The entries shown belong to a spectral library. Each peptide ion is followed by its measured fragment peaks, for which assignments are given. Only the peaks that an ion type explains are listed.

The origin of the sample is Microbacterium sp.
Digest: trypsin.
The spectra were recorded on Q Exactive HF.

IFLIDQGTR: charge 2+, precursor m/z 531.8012
84.045 / 1 Q-NH3 immonium, 86.097 / 100 L/I immonium, 112.087 / 1 R-NH3 immonium
120.081 / 49 F immonium, 158.094 / 1 y1-NH3, 175.119 / 7 y1
199.180 / 9 int LI-CO, 227.176 / 1 int LI, 233.165 / 59 a2
261.160 / 43 b2, 333.189 / 2 y3, 374.244 / 5 b3
444.221 / 4 y4-NH3, 461.247 / 22 y4, 559.246 / 1 y5-NH3
576.273 / 24 y5, 689.358 / 31 y6, 802.441 / 47 y7
949.513 / 13 y8
Assignment confidence: confident